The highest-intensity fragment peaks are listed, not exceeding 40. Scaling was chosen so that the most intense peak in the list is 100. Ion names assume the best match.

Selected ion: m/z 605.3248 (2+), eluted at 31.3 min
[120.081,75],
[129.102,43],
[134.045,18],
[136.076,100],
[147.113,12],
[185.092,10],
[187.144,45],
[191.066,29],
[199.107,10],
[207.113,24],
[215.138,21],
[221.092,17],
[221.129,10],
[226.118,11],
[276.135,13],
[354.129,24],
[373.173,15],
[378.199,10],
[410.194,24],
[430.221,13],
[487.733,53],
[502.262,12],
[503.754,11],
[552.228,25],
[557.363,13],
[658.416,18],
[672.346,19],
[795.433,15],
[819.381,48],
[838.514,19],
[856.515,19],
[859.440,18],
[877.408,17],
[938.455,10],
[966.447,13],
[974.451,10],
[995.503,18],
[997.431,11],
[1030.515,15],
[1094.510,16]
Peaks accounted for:
- y1 +D, 134.045
- y2 +G, 191.066
- y3 +Y, 354.129
- y5 +PT, 552.228
- y9, 995.503
- b2 +TL, 215.138
- b5 +KLT, 557.363
- b6 +T, 658.416
- b8 +PT, 856.515
- b8-H2O, 838.514
- a2, 187.144
- Imm-Y, 136.076
Interpretation: TLKLTTPTYGD
Conf.: 0.99
Elemental formula: C54H88N12O19
Precursor error: +5.1 ppm
Bonds covered: 6 of 10
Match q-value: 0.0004
Measured neutral mass: 1208.635 Da
Cleavage: one end was not made by the enzyme

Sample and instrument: Cleaved with trypsin. Dissociation method: HCD.